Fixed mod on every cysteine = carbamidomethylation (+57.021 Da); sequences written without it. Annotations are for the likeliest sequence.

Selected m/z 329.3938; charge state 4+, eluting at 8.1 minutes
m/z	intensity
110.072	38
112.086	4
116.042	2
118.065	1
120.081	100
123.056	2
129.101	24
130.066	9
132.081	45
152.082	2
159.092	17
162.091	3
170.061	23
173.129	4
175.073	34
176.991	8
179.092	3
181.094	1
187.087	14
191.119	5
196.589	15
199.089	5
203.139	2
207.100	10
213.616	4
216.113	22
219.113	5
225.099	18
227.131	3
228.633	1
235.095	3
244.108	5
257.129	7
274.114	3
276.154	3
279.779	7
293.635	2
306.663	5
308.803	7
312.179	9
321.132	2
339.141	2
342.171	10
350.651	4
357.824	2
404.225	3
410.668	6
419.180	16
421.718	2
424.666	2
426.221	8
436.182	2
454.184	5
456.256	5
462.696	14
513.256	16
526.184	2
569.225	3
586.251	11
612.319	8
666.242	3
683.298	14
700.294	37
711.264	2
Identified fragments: y2 +HR = 312.179; y3 +N = 426.221; y3²⁺ = 213.616; y4 +C = 586.251; y5 +N = 700.294; y5²⁺ = 350.651; y6²⁺ +H = 419.180; y7²⁺ +S = 462.696; y7³⁺ = 308.803; y8³⁺ +F = 357.824; b2 +GW = 244.108; y4-NH3 = 569.225; y6-NH3²⁺ = 410.668; y7-NH3²⁺ = 454.184; a2 = 216.113; int(SH) = 225.099; int(SHN-H2O) = 321.132; int(SHN) = 339.141; int(HNCN) = 526.184; imm H = 110.072; imm R-NH3 = 112.086; imm F = 120.081; imm W = 159.092
Sequence: GWFSHNCNHR [99%]
Mods: only the fixed ones
Elemental formula: C56H75N21O15S
Monoisotopic mass: 1313.5472 Da
Protein: Scavenger receptor cysteine-rich domain-containing protein DMBT1 (DMBT1, Q9UGM3)
Neutral mass: 1313.546 Da

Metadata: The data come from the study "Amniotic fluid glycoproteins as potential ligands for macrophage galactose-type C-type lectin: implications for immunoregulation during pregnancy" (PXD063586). Material from Homo sapiens was analysed. Experimental condition: material: amniotic fluid. Protein digestion was performed with trypsin. Instrument of acquisition: Orbitrap Exploris 480.